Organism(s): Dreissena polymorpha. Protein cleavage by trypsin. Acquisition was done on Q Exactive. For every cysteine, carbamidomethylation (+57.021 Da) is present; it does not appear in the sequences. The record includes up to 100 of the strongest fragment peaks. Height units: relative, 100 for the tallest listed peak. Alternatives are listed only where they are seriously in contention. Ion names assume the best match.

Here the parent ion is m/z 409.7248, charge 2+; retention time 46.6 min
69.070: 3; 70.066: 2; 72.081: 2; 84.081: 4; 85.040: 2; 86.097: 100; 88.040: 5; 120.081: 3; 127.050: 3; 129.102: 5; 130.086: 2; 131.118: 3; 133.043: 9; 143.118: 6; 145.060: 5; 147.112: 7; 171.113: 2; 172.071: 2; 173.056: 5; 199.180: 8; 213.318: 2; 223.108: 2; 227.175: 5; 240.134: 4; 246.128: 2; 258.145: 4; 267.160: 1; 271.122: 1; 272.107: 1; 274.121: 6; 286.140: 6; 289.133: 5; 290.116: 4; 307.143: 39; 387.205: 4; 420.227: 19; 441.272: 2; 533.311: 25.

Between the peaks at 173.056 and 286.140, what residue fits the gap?
The step is 113.084; leucine or isoleucine (L/I) has residue mass 113.084 and matches it.

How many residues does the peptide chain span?
Length: 7 residues.

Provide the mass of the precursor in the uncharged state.
Computed: 817.435 Da. Method: (m/z − 1.00728) × 2.

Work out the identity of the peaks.
147.11 = y_1 +K, 420.23 = y_3 +SW, 533.31 = y_4 +I, 267.16 = y_4(2+), 173.06 = b_2 +GD, 286.14 = b_3 +I, 129.10 = y_1-H2O, 130.09 = y_1-NH3, 145.06 = a_2, 258.15 = a_3, 199.18 = II-CO internal, 227.18 = II internal, 274.12 = SW internal, 387.21 = ISW internal, 84.08 = imm K-NH3, 86.10 = imm L/I, 88.04 = imm D

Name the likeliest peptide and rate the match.
GDIISWK (confidence 90%)

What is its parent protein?
Uncharacterized protein (DPMN_124929, A0A9D4JSM0), residues 315 to 321.

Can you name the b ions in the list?
b2 and b3.